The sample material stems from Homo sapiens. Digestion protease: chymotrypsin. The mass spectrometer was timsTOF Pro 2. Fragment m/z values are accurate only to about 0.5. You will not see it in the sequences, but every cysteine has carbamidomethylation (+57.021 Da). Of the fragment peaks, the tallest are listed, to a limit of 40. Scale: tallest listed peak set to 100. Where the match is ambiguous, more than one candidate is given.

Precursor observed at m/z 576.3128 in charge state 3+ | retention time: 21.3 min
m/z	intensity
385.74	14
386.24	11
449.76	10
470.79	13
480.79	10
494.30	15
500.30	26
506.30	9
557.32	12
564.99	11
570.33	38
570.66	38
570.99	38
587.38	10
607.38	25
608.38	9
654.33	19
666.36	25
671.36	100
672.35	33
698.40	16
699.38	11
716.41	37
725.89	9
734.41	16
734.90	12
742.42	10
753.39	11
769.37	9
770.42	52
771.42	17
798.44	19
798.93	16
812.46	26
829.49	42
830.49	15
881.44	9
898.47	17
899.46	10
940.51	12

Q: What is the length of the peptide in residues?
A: It has 15 residues.

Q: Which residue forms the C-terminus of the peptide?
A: L/I, leucine or isoleucine.

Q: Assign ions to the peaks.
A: [(587.38, "y5"), (716.41, "y6 +E"), (829.49, "y7 +L"), (500.30, "b4"), (557.32, "b5 +G"), (671.36, "b6 +N"), (770.42, "b7 +V"), (385.74, "b7++"), (898.47, "b8 +Q"), (449.76, "b8++"), (506.30, "b9++ +L"), (570.99, "b10++ +E"), (734.41, "b13++ +KAQ"), (798.44, "b14++ +Q"), (698.40, "y6-H2O"), (812.46, "y7-NH3"), (940.51, "y8-NH3"), (654.33, "b6-NH3"), (672.35, "b6 iso1"), (771.42, "b7 iso1"), (830.49, "y7 iso1"), (899.46, "b8 iso1")]

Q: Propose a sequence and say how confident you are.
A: KEEIGNVQLEKAQQL, high

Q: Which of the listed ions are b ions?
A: b4, b5, b6, b7, b8, b9, b10, b13 and b14.